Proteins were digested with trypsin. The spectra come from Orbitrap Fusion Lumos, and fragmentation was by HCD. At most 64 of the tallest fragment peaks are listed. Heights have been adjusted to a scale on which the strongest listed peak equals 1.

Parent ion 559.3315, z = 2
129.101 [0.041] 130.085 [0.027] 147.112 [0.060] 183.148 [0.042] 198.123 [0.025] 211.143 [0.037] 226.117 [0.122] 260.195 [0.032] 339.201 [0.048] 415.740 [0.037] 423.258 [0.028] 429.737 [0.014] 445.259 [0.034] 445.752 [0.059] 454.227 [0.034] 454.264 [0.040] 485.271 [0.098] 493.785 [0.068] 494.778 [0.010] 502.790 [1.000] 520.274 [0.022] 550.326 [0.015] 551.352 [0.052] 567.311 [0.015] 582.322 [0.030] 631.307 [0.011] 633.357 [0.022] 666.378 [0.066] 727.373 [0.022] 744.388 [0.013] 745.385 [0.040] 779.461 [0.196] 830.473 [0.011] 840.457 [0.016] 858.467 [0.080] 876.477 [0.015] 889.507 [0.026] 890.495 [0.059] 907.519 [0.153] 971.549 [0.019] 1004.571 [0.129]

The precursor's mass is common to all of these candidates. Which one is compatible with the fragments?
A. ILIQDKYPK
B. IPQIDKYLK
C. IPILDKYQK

B; IPQIDKYLK. Ion matches (b and y): 4 for A, 16 for B and 7 for C.

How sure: very strong, 99%
Ions assigned: y1 147.112, y2 260.195, y3 423.258, y4 551.352, y5 666.378, y6 779.461, y7 907.519, y7 2+ 454.264, y8 1004.571, y8 2+ 502.790, b2 211.143, b3 339.201, b5 567.311, b7 858.467, b7 2+ 429.737, b8 971.549, y1-H2O 129.101, y1-NH3 130.085, y7-H2O 889.507, y7-NH3 890.495, y7-H2O 2+ 445.259, y7-NH3 2+ 445.752, y8-H2O 2+ 493.785, b7-H2O 840.457, a2 183.148, a7 830.473, parent-H2O 2+ 550.326, internal-PQ-CO 198.123, internal-PQ 226.117, internal-PQID 454.227, internal-QIDK 485.271, internal-IDKY 520.274, internal-PQIDK 582.322, internal-PQIDKY 745.385